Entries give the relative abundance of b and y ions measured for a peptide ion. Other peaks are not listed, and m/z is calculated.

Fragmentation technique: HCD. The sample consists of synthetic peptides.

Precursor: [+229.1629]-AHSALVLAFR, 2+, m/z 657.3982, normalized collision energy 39
175.119, 100% y1+; 301.207, 57% b1+; 322.187, 9% y2+
355.213, 81% b5++; 404.748, 37% b6++; 438.266, 20% b2+
461.290, 13% b7++; 507.298, 11% y9++; 525.298, 18% b3+
596.335, 42% b4+; 605.377, 12% y5+; 709.419, 45% b5+
718.461, 10% y6+; 789.498, 14% y7+; 808.488, 38% b6+
876.530, 33% y8+; 921.572, 13% b7+; 1013.589, 40% y9+

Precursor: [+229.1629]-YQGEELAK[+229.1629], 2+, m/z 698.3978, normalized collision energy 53
376.276, 48% y1+; 393.234, 100% b1+; 447.313, 28% y2+
521.292, 39% b2+; 560.397, 7% y3+; 578.314, 27% b3+
689.440, 2% y4+; 707.356, 33% b4+; 836.399, 15% b5+
875.504, 2% y6+; 949.483, 1% b6+

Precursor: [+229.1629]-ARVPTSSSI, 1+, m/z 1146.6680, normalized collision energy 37
219.134, 2% y2+; 301.207, 21% b1+; 457.308, 100% b2+
556.377, 21% b3+; 591.298, 22% y6+; 690.367, 4% y7+
846.468, 6% y8+; 928.541, 5% b7+; 1015.573, 17% b8+

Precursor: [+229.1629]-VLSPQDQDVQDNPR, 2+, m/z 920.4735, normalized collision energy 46
175.119, 48% y1+; 272.172, 43% y2+; 329.239, 100% b1+
386.215, 54% y3+; 442.323, 45% b2+; 501.242, 5% y4+
529.355, 36% b3+; 629.300, 5% y5+; 728.369, 25% y6+
754.466, 4% b5+; 843.396, 2% y7+; 869.493, 6% b6+
971.454, 6% y8+; 1086.481, 1% y9+; 1112.578, 4% b8+
1311.592, 1% y11+

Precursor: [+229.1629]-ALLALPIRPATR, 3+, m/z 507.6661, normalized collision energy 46
175.119, 46% y1+; 222.632, 1% y4++; 276.167, 3% y2+
300.682, 1% y5++; 301.207, 38% b1+; 347.204, 4% y3+
405.751, 8% y7++; 414.291, 89% b2+; 444.257, 47% y4+
462.293, 2% y8++; 497.811, 3% y9++; 527.375, 100% b3+
554.353, 3% y10++; 598.413, 73% b4+; 610.896, 4% y11++
711.497, 17% b5+; 810.494, 7% y7+; 994.616, 2% y9+

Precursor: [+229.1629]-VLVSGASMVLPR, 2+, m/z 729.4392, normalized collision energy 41
175.119, 32% y1+; 272.172, 43% y2+; 329.239, 100% b1+
385.256, 14% y3+; 442.323, 66% b2+; 484.324, 5% y4+
541.391, 34% b3+; 615.365, 6% y5+; 628.423, 14% b4+
685.445, 18% b5+; 702.397, 6% y6+; 756.482, 25% b6+
773.434, 4% y7+; 830.455, 14% y8+; 843.514, 58% b7+
917.487, 36% y9+; 974.554, 22% b8+; 1016.556, 29% y10+
1073.623, 13% b9+; 1129.640, 44% y11+; 1186.707, 3% b10+

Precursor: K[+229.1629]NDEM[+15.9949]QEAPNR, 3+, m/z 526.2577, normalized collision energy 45
175.119, 45% y1+; 193.611, 6% y3++; 229.130, 11% y4++
236.658, 3% b2++; 289.162, 8% y2+; 294.171, 3% b3++
358.692, 2% b4++; 386.215, 54% y3+; 457.252, 69% y4+
472.308, 42% b2+; 586.294, 30% y5+; 587.335, 100% b3+
596.279, 3% b8++; 714.353, 22% y6+; 716.378, 30% b4+